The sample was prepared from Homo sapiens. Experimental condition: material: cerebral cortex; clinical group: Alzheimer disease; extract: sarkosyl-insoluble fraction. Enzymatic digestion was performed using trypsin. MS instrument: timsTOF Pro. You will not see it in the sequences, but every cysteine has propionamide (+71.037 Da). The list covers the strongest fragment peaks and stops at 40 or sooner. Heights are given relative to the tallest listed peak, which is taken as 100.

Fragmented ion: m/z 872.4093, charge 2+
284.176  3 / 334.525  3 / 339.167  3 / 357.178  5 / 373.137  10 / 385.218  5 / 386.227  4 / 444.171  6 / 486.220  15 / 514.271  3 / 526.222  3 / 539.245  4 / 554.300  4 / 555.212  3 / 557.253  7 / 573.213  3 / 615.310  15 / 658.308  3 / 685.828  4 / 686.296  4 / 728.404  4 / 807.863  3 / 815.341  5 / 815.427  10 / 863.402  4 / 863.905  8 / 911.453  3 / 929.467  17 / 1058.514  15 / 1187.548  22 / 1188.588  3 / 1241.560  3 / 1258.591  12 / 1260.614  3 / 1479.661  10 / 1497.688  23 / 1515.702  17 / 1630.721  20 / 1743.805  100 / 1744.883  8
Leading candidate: IDQEAEENSLTETHK (prob. 99%)
Modified residues: none | Elemental formula: C71H114N20O31 | Precursor error: +4.7 ppm | Explained intensity: 87% | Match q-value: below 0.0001 | Source protein: Formin-2 (FMN2, Q9NZ56) | Taxon: Homo sapiens
Identified fragments:
284.176  3 = y2 / 334.525  3 = ? / 339.167  3 = b3-H2O / 357.178  5 = b3 / 373.137  10 = internal DQE / 385.218  5 = y3 / 386.227  4 = ? / 444.171  6 = internal DQEA / 486.220  15 = b4 / 514.271  3 = y4 / 526.222  3 = ? / 539.245  4 = b5-H2O / 554.300  4 = ? / 555.212  3 = ? / 557.253  7 = b5 / 573.213  3 = ? / 615.310  15 = y5 / 658.308  3 = a6 / 685.828  4 = ? / 686.296  4 = b6 / 728.404  4 = y6 / 807.863  3 = ? / 815.341  5 = b7 / 815.427  10 = y7 / 863.402  4 = prec-H2O++ / 863.905  8 = prec-NH3++ / 911.453  3 = y8-H2O / 929.467  17 = y8 / 1058.514  15 = y9 / 1187.548  22 = y10 / 1188.588  3 = ? / 1241.560  3 = y11-NH3 / 1258.591  12 = y11 / 1260.614  3 = ? / 1479.661  10 = ? / 1497.688  23 = y13-H2O / 1515.702  17 = y13 / 1630.721  20 = y14 / 1743.805  100 = prec / 1744.883  8 = ?